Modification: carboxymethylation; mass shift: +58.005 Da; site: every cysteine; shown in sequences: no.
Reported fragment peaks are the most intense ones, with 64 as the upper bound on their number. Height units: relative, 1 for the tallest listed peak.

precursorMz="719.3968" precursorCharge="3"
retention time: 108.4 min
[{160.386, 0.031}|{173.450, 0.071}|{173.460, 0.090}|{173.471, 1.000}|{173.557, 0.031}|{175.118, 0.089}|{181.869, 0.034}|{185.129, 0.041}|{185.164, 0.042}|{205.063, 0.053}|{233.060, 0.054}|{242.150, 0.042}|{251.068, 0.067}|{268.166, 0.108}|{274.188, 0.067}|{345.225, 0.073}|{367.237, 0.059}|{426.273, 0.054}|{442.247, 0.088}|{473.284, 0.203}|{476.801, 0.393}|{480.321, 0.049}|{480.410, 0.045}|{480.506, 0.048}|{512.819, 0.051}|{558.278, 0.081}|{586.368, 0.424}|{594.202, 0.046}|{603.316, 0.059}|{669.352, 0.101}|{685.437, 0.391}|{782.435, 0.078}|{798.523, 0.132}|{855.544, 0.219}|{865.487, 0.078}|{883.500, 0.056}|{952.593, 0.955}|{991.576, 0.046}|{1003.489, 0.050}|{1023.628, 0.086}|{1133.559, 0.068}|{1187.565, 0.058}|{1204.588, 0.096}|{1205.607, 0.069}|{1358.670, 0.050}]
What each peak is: 175.118 (y1); 185.129 (b2); 233.060 (internal SM[+31.9898]-H2O); 242.150 (internal LQ); 251.068 (internal SM[+31.9898]); 268.166 (internal PGL); 274.188 (y2); 345.225 (y3); 367.237 (internal PGLV); 426.273 (b4); 473.284 (y4); 476.801 (y9 2+); 480.321 (internal PGLVI); 586.368 (y5); 669.352 (b6); 685.437 (y6); 782.435 (b7); 798.523 (y7); 855.544 (y8); 865.487 (b8-H2O); 883.500 (b8); 952.593 (y9); 1023.628 (y10); 1133.559 (b10); 1187.565 (b11-NH3); 1204.588 (b11); 1358.670 (b13)
Proposed peptide: LALQQDLTSM[+31.9898]APGLVIQAVR
Match probability: 0.85
Mass error: +0.7 ppm; Bond coverage: 15 of 19; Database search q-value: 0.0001; From protein: Erlin (ERLIN2, A0A5G2QQ72); Protein positions: 195-214; Protein's organism: Sus scrofa; Precursor neutral mass: 2155.169 Da; Stretches of unproven order: L1-A2, L3-Q4, Q5-D6, S9-M10

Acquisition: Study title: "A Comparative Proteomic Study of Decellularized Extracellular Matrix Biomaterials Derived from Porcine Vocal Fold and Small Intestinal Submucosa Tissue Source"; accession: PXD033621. Origin (species): Sus scrofa. Sample conditions: material: small intestinal submucosa; treatment: decellularized (commercial). Digestion: trypsin. Mass spectrometer: Orbitrap Fusion.